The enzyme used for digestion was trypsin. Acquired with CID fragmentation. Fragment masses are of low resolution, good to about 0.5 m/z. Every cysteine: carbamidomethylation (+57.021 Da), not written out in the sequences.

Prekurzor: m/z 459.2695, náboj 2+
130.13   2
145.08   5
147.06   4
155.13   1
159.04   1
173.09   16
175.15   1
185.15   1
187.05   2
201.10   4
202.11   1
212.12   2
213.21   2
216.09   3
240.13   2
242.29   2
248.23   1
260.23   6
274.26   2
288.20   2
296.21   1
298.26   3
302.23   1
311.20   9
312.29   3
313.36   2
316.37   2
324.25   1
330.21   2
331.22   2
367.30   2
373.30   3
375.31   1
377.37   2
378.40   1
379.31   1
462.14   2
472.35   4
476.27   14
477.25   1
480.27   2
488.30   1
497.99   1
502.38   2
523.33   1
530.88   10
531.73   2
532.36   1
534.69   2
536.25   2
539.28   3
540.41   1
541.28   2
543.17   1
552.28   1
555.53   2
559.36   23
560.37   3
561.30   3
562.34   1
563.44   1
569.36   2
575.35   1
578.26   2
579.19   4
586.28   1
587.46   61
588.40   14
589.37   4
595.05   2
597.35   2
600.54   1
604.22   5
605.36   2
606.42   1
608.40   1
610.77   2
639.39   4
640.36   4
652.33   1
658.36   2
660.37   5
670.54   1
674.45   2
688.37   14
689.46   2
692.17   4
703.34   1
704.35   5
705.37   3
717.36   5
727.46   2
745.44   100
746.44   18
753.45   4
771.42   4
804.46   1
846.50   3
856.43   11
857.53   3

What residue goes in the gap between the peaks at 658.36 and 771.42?
The observed gap, 113.06, agrees with the residue mass of leucine or isoleucine (L/I), 113.08.

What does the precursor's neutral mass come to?
The neutral mass is 916.524 Da, from (m/z − 1.00728) × 2.

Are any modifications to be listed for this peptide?
No.

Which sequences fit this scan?
ATGESIVLK
Probability correct: 99%
Other contenders: nothing close

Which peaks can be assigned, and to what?
y1: 147.06
y2: 260.23
y4: 472.35
y5: 559.36
y6: 688.37
y7: 745.44
y7 2+: 373.30
y8: 846.50
b2: 173.09
b7: 658.36
b8: 771.42
y7-H2O: 727.46
b3-H2O: 212.12
b7-H2O: 640.36
b8-H2O: 753.45
a2: 145.08
y5 iso1: 560.37
y6 iso1: 689.46
y7 iso1: 746.44